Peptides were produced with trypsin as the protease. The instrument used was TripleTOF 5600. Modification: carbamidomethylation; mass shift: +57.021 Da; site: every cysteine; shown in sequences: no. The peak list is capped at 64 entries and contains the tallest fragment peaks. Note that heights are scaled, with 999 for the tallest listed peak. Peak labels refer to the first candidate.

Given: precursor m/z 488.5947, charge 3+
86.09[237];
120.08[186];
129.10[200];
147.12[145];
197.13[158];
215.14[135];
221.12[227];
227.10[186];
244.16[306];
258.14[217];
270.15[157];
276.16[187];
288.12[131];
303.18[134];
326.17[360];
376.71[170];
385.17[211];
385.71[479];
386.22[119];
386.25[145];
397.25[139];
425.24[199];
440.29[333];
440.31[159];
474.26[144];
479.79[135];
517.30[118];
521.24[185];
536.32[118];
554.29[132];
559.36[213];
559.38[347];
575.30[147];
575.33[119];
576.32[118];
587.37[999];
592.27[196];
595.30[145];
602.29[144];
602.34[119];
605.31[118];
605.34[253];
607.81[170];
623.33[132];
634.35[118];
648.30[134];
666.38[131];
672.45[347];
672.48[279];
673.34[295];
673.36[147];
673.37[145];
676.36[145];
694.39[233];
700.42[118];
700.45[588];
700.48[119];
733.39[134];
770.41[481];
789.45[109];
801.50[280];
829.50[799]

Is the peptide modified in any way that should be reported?
No, there is none to report.

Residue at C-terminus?
It is lysine (K).

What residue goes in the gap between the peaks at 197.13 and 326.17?
The step is 129.04; glutamate (E) has residue mass 129.04 and matches it.

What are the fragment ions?
147.12 [y1+ +K], 244.16 [y2+ +P], 386.25 [y4+ +AA], 673.34 [y7+ +ATD], 770.41 [y8+ +P], 385.71 [y8++], 197.13 [b2+ +VP], 326.17 [b3+ +E], 425.24 [b4+ +V], 623.33 [b6+ +PT], 694.39 [b7+ +A], 376.71 [y8-H2O++], 605.34 [b6-H2O+], 676.36 [b7-H2O+], 666.38 [a7+], 288.12 [int(ATD)], 385.17 [int(PATD)], 595.30 [int(PEVPTA)]

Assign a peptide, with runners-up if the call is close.
1) VPEVPTAPATDAAPK, very high, 99%